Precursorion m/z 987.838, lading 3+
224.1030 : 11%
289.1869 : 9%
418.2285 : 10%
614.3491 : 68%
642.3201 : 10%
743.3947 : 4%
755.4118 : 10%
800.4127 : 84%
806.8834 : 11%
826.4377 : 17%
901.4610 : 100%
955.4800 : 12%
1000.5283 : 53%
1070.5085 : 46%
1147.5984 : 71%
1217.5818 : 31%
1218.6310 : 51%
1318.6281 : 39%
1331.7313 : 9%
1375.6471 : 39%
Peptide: QVGLEAIADEFTGPTALTFVTGEPVEAAK (good)
PTMs: none | Elemental formula: C133H209N31O45 | Theoretical neutral mass: 2960.5019 Da | Bond coverage: 8 of 28 | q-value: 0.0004 | Precursor neutral mass: 2960.492 Da
Interpreted peaks: 289.1869: y3 | 418.2285: y4 | 614.3491: y6 | 743.3947: y7 | 800.4127: y8 | 901.4610: y9 | 1000.5283: y10 | 1147.5984: y11

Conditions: The sample: organism: Homo sapiens (ancient); material: dental calculus; extract: demineralized, SP3 protein extraction. Digestion of the proteins employed trypsin. Measured on Q Exactive.